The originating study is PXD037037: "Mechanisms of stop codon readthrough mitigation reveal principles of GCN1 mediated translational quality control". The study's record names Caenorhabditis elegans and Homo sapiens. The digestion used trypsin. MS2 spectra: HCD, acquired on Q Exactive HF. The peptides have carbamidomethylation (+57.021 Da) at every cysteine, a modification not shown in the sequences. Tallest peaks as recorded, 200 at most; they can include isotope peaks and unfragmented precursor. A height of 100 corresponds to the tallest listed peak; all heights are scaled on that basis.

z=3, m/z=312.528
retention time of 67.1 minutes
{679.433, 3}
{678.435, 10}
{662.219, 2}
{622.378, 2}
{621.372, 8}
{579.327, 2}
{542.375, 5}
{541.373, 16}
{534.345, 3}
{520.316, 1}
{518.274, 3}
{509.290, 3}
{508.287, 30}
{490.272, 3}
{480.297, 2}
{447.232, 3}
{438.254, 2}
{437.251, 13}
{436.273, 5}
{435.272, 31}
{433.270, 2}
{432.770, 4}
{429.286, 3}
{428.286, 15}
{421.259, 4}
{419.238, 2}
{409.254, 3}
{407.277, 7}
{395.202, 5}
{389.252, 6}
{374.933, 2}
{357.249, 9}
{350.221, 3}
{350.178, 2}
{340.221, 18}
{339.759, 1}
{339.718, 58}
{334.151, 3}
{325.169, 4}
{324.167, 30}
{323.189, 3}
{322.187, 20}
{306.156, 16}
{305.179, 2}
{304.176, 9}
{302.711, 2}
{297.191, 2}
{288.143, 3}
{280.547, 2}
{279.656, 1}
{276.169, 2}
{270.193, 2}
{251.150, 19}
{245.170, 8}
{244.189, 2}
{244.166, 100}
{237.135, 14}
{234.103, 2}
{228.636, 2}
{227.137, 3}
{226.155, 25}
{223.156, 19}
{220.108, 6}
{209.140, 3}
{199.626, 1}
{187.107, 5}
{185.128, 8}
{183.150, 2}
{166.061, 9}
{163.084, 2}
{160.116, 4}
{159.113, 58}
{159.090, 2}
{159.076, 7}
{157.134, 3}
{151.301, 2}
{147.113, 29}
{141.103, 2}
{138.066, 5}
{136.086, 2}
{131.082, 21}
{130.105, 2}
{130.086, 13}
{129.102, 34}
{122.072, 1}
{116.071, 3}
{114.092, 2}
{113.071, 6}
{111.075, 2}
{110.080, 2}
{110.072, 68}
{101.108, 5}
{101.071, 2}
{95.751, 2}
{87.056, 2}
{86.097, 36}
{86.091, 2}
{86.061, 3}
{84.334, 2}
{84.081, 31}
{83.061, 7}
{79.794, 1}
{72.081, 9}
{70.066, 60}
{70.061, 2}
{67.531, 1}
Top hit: ASVHIALPK
Probability: 99%
Next best: none
Share of listed intensity explained: 86%
Backbone bonds with an ion: 8 of 8
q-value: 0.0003
Residues whose order the peaks leave open: none
Labelled peaks: {"147.11": "y1", "244.17": "y2", "357.25": "y3", "428.29": "y4", "541.37": "y5", "678.44": "y6", "339.72": "y6^2", "389.25": "y7^2", "432.77": "y8^2", "159.08": "b2", "395.20": "b4", "508.29": "b5", "579.33": "b6", "129.10": "y1-H2O", "130.09": "y1-NH3", "226.16": "y2-H2O", "227.14": "y2-NH3", "490.27": "b5-H2O", "131.08": "a2", "157.13": "int(IA-CO)", "159.11": "int(SV-CO)", "185.13": "int(IA)", "187.11": "int(SV)", "209.14": "int(VH-CO)", "223.16": "int(HI-CO)", "237.14": "int(VH)", "251.15": "int(HI)", "306.16": "int(SVH-H2O)", "322.19": "int(HIA)", "324.17": "int(SVH)", "350.22": "int(VHI)", "421.26": "int(VHIA)", "435.27": "int(HIAL)", "437.25": "int(SVHI)", "70.07": "immonium P", "72.08": "immonium V", "84.08": "immonium K-NH3", "86.10": "immonium L/I", "101.11": "immonium K", "110.07": "immonium H", "111.08": "immonium H isotope", "130.11": "y1-H2O isotope", "160.12": "int(SV-CO) isotope", "245.17": "y2 isotope", "323.19": "int(HIA) isotope", "325.17": "int(SVH) isotope", "340.22": "y6^2 isotope", "429.29": "y4 isotope", "433.27": "y8^2 isotope", "436.27": "int(HIAL) isotope", "438.25": "int(SVHI) isotope", "509.29": "b5 isotope", "542.38": "y5 isotope", "679.43": "y6 isotope"}